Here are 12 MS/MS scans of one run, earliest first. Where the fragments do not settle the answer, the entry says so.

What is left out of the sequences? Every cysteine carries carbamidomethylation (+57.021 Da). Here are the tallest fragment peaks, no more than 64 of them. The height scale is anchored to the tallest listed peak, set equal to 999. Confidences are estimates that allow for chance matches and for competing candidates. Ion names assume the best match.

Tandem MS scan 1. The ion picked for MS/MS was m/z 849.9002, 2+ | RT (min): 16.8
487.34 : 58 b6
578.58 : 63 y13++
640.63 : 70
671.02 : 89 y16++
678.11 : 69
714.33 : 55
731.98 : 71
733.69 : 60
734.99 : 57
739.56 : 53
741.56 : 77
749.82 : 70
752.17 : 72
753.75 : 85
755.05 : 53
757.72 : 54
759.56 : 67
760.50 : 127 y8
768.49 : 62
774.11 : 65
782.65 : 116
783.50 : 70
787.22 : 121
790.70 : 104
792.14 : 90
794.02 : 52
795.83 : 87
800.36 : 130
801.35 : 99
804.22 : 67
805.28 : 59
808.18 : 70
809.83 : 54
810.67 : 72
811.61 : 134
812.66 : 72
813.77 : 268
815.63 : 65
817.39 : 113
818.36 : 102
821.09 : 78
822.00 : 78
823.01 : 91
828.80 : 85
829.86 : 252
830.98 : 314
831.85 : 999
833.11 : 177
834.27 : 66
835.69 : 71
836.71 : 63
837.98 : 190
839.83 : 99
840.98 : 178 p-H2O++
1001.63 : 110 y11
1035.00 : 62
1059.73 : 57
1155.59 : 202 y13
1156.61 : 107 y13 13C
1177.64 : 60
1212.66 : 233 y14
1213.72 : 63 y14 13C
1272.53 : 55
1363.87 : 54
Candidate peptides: {"EAASGAGPGPGSSGAATEPK": 0.90}
Measured neutral mass: 1697.786 Da

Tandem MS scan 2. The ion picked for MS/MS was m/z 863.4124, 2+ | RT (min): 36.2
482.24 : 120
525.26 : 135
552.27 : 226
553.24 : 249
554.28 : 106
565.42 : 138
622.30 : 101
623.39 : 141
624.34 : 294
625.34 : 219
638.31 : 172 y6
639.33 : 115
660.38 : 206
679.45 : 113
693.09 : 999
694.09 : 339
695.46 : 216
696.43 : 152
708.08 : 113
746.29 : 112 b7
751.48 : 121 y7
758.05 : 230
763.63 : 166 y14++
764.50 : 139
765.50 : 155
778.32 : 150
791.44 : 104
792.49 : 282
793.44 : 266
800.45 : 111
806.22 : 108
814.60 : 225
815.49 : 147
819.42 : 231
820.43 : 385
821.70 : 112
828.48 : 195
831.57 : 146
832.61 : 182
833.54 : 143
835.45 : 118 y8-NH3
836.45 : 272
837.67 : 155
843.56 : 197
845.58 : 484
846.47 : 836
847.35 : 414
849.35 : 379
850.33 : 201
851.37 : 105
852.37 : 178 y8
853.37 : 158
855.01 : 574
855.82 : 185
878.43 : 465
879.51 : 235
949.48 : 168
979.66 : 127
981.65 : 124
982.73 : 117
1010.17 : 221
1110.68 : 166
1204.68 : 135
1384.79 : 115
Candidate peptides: {"VTGEETEQTIYAEAGK": 0.90}
Measured neutral mass: 1724.810 Da

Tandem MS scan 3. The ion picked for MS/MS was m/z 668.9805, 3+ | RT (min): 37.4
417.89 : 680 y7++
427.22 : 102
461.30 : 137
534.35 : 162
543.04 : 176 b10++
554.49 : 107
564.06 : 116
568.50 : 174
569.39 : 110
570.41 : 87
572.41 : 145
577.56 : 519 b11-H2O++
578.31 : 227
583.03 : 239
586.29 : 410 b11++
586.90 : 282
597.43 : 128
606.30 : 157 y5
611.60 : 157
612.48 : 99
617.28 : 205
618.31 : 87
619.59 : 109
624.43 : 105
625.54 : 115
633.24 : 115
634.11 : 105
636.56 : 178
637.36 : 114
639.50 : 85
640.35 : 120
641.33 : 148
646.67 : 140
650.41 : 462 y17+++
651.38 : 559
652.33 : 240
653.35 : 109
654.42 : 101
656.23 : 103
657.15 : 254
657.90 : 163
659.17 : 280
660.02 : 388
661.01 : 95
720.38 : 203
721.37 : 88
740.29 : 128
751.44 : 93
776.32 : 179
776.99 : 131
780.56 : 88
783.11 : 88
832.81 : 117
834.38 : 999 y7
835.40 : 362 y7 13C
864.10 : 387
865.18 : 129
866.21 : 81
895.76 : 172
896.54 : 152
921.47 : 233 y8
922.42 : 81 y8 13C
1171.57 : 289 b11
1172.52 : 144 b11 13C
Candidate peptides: {"GSSNLHNFNLSPMTTCPK": 0.60}
Measured neutral mass: 2003.920 Da

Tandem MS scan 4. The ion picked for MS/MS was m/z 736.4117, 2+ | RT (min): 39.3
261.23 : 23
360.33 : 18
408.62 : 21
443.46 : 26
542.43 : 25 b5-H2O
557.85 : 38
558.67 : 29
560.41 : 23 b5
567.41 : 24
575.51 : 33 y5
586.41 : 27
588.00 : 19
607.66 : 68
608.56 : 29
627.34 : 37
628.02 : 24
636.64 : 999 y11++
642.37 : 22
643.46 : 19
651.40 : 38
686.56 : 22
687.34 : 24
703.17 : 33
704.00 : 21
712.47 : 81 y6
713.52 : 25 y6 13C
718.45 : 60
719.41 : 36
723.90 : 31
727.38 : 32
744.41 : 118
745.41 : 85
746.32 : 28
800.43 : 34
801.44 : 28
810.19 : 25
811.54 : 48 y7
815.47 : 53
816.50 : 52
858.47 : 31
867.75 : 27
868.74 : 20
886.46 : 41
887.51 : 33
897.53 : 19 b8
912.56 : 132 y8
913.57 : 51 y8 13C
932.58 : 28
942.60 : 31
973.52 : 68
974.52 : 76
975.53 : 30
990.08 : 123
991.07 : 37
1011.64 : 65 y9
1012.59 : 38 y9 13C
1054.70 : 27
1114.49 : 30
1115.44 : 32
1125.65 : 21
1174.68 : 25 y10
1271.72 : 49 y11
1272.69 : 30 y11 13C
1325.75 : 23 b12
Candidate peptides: {"SLPYVTVHSELVK": 0.99}
Measured neutral mass: 1470.809 Da

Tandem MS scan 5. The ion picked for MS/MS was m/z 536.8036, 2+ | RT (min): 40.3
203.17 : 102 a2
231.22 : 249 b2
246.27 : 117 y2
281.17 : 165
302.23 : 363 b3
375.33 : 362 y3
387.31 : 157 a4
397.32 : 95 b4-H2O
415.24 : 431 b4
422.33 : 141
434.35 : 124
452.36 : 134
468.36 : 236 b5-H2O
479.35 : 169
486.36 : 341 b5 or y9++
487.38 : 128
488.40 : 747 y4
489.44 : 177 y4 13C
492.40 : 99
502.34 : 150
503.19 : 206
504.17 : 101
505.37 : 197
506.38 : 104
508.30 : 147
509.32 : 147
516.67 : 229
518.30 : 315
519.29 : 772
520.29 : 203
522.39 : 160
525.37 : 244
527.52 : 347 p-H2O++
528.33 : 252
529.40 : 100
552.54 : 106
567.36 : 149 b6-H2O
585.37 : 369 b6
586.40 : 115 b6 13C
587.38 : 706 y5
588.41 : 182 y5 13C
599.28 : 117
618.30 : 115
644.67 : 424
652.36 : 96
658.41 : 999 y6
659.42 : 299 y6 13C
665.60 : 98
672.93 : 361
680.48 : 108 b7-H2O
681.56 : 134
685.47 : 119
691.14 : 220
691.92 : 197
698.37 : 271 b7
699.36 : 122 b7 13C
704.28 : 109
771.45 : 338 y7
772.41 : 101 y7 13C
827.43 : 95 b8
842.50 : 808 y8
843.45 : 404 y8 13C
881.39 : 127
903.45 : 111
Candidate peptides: {"TEALAVLEAR": 0.99}
Measured neutral mass: 1071.593 Da

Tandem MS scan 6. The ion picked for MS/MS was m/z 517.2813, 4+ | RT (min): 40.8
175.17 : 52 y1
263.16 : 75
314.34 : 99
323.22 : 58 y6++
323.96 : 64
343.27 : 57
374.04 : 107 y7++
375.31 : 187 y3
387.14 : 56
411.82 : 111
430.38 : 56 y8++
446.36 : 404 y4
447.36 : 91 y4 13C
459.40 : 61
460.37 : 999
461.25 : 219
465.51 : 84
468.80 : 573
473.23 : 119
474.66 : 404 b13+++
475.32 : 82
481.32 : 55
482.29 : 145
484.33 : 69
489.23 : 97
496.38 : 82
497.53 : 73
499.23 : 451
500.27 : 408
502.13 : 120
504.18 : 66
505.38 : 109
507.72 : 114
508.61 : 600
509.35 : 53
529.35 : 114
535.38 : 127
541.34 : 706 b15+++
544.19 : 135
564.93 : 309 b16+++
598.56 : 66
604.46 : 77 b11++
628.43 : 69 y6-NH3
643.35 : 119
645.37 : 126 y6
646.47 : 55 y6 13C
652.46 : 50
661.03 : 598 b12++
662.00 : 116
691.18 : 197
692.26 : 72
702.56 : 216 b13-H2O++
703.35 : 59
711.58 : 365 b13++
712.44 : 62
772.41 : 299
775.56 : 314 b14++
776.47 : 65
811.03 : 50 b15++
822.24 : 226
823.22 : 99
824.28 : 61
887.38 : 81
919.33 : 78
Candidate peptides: {"DGLKKPNFYGSLTQAATVR": 0.99}
Measured neutral mass: 2065.096 Da

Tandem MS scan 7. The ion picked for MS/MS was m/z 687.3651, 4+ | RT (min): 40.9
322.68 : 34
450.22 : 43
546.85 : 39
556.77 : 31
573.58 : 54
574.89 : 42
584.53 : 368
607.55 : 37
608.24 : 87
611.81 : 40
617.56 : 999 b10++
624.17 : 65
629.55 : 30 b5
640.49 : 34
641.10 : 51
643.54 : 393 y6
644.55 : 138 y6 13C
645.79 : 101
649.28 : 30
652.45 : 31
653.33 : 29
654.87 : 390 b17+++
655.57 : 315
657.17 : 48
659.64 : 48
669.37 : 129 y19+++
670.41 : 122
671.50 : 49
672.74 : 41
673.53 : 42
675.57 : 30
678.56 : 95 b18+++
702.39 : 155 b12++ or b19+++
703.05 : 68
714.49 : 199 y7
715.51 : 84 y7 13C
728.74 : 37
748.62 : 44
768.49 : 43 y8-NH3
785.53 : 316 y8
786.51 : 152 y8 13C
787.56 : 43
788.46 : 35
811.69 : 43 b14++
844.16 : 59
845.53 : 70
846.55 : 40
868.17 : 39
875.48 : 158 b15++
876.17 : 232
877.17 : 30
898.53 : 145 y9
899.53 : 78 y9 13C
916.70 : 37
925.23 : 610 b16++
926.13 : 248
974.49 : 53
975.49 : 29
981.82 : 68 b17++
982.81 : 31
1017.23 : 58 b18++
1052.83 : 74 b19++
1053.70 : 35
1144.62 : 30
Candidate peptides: {"KAEYHLQPEHVAFAQVLAAPQAEAK": 0.99}
Measured neutral mass: 2745.431 Da

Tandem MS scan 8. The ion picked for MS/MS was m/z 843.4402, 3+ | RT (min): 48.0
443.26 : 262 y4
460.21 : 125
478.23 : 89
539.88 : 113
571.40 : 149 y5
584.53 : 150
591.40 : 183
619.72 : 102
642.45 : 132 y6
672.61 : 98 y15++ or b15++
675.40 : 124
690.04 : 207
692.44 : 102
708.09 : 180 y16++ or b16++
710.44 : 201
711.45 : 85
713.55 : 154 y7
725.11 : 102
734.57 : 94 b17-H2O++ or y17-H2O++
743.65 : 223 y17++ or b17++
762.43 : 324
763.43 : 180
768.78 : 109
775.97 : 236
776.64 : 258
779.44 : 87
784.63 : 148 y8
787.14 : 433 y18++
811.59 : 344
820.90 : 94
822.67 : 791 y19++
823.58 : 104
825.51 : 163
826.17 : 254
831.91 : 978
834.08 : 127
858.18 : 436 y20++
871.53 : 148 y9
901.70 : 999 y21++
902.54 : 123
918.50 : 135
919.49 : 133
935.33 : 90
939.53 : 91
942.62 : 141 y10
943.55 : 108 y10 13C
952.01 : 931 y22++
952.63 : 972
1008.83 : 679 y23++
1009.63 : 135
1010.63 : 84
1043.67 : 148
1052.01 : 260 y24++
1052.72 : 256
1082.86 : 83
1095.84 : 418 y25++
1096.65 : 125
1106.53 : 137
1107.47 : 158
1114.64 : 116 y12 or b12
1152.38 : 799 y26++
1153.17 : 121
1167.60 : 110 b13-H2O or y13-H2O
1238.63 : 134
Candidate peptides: {"QPISSLTSAASAAASAATASAAAKPNGR": 0.99}
Measured neutral mass: 2527.299 Da

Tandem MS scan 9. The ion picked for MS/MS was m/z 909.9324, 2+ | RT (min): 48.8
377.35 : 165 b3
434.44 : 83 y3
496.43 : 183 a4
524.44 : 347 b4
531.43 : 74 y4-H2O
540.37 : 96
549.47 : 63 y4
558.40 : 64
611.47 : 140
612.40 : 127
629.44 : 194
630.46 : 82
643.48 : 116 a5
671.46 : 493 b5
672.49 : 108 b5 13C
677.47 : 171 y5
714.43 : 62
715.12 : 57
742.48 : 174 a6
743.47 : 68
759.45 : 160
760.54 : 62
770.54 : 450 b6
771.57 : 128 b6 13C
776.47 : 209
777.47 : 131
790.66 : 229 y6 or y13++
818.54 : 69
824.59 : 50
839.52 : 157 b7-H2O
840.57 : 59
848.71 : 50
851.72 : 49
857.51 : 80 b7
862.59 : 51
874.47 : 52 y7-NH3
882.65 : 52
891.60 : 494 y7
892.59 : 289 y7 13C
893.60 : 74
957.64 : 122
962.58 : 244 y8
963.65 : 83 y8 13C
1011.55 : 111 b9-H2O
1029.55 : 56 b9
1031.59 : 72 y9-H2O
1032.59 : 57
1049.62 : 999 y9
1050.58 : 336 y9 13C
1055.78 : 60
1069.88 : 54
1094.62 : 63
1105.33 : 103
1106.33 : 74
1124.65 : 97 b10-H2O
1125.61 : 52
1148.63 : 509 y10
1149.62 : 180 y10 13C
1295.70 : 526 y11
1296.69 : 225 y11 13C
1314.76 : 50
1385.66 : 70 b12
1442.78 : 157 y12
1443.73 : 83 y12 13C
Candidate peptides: {"[Gln->pyro-Glu]-QQHFFVSATIQDCVR": 0.99}
Measured neutral mass: 1817.850 Da

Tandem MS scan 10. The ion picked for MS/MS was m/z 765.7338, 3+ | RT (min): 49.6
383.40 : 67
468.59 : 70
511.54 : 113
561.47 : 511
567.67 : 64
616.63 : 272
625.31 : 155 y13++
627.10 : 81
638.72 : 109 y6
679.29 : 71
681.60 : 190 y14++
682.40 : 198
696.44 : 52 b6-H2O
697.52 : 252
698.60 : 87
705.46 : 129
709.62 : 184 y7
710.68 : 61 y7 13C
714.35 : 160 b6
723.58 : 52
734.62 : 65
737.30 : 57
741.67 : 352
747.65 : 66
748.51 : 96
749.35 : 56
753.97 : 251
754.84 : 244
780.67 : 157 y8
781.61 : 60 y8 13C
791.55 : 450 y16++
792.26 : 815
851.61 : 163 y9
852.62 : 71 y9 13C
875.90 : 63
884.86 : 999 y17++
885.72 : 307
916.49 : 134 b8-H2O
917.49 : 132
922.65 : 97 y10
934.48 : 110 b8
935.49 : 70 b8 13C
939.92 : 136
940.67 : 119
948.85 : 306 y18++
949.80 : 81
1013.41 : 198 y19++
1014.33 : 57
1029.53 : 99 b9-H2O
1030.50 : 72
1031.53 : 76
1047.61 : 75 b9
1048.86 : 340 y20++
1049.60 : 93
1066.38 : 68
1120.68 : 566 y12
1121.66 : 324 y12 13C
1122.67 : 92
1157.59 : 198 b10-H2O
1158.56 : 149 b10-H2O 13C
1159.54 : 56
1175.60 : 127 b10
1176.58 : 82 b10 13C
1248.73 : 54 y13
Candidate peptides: {"QAAEQWGYIQPTAAAAAVHALK": 0.99}
Measured neutral mass: 2294.180 Da

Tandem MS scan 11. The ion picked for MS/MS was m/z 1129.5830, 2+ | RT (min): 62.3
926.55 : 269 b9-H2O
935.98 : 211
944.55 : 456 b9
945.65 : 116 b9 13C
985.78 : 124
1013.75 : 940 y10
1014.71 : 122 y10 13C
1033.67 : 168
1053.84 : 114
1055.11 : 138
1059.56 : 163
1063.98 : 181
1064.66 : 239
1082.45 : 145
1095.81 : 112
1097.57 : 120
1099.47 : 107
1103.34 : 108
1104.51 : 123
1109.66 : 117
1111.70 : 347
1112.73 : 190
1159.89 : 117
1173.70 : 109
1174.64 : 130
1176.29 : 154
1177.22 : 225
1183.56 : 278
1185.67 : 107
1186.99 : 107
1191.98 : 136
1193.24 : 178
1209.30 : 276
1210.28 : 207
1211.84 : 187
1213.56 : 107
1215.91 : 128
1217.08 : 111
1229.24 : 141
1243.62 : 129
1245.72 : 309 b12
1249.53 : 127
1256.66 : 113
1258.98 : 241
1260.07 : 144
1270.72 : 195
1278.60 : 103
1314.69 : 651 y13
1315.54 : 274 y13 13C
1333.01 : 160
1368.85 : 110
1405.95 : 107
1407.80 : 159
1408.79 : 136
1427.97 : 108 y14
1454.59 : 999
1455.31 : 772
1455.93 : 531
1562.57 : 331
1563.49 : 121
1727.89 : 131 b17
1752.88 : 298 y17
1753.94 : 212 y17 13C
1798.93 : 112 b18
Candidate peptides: {"VATAYPDLIGEDPSNALANLTL": 0.90}
Measured neutral mass: 2257.151 Da

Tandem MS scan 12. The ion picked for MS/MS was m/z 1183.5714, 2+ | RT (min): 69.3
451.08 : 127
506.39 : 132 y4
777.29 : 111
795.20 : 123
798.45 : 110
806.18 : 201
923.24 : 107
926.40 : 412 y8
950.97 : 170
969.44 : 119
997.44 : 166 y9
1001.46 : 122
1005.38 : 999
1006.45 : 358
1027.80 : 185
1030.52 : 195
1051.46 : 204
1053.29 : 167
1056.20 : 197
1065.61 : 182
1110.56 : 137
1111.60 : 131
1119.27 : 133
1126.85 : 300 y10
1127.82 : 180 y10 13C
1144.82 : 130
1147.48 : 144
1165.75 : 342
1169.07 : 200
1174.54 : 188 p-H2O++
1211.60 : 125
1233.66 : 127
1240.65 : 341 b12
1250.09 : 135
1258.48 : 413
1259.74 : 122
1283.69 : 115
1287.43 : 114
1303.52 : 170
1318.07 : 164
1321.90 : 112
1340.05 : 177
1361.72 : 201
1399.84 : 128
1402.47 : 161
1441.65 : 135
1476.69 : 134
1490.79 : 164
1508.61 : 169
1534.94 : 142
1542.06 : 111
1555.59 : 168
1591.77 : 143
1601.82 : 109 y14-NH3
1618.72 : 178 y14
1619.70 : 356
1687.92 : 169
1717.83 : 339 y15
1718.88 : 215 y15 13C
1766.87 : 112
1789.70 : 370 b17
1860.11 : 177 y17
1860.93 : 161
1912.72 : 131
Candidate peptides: {"QGSYAAAVEEYAEAMAFAVFLK": 0.99}
Measured neutral mass: 2365.128 Da

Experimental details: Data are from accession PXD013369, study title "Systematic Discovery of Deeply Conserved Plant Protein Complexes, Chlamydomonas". In terms of species, the sample is from Chlamydomonas reinhardtii. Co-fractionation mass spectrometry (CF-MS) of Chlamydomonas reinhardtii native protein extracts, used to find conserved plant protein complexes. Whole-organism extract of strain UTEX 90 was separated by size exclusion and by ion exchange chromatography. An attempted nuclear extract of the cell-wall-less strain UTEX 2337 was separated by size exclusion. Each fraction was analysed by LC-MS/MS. Digest: trypsin. Fragmented by CID. Fragment tolerance: 0.5 m/z.